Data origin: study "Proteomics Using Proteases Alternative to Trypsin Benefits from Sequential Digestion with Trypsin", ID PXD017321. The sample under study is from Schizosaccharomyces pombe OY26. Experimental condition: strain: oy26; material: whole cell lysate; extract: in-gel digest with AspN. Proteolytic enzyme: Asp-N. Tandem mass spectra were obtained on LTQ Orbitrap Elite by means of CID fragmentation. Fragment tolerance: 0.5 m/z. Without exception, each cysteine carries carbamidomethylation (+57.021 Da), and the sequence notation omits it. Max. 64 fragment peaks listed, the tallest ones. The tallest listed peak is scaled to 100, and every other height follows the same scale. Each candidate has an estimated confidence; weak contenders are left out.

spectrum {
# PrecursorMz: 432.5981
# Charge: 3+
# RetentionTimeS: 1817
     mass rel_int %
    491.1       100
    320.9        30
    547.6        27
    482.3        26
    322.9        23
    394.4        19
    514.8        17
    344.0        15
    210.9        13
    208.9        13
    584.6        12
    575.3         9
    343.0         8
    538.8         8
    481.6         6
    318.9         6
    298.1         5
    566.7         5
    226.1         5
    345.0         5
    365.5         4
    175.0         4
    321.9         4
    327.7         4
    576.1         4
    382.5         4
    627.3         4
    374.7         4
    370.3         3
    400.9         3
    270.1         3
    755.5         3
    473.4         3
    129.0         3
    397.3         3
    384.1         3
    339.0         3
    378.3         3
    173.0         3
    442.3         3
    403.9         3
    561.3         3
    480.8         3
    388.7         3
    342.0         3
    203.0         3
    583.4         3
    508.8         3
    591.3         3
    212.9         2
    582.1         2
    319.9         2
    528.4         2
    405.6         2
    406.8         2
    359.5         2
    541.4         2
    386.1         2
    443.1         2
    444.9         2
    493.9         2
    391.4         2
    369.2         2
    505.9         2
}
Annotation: 627.3 is y_5, 755.5 is y_6 +K, 442.3 is y_7 2+ +K, 491.1 is y_8 2+ +P, 547.6 is y_9 2+ +L, 394.4 is y_10 3+ +S, 203.0 is b_2 +DS, 541.4 is b_5 +LPK, 575.3 is b_10 2+
Sequence: DSLPKKNRPLK
Match probability: 99%
Molecular formula: C57H102N18O16 | Matched intensity: 36% | Bonds covered: 7 of 10 | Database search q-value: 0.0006 | Source protein: Dihydrofolate reductase (dfr1, P36591) | Residues: 296-306